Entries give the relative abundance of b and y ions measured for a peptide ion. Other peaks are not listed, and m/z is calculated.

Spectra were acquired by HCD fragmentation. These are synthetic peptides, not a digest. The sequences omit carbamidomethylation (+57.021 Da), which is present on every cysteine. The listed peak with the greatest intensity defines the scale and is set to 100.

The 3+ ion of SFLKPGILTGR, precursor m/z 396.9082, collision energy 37
'175.119': 18 "y1+"
'232.140': 12 "y2+"
'235.108': 11 "b2+"
'333.188': 45 "y3+"
'348.192': 2 "b3+"
'357.219': 11 "y7++"
'421.266': 3 "y8++"
'446.272': 38 "y4+"
'559.356': 9 "y5+"
'616.378': 29 "y6+"
'630.361': 3 "b6+"
'713.430': 100 "y7+"
'743.445': 2 "b7+"
'841.525': 3 "y8+"

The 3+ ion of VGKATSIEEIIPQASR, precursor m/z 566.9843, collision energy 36
'157.097': 1 "b2+"
'175.119': 5 "y1+"
'262.151': 1 "y2+"
'279.653': 16 "y5++"
'285.192': 1 "b3+"
'333.188': 6 "y3+"
'336.195': 1 "y6++"
'356.229': 2 "b4+"
'393.721': 2 "b8++"
'457.277': 2 "b5+"
'458.243': 2 "b9++"
'461.247': 8 "y4+"
'544.309': 4 "b6+"
'558.299': 100 "y5+"
'657.393': 6 "b7+"
'671.383': 15 "y6+"
'784.468': 5 "y7+"
'786.436': 7 "b8+"
'913.510': 4 "y8+"
'915.478': 17 "b9+"
'1028.562': 5 "b10+"
'1042.553': 1 "y9+"

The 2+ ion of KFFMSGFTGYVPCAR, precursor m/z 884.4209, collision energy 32
'175.119': 64 "y1+"
'276.171': 15 "b2+"
'423.239': 10 "b3+"
'503.239': 67 "y4+"
'554.280': 14 "b4+"
'602.308': 9 "y5+"
'765.371': 13 "y6+"
'822.393': 35 "y7+"
'923.440': 49 "y8+"
'1070.509': 28 "y9+"
'1127.530': 70 "y10+"
'1214.562': 100 "y11+"
'1345.603': 62 "y12+"
'1492.671': 67 "y13+"
'1639.740': 27 "y14+"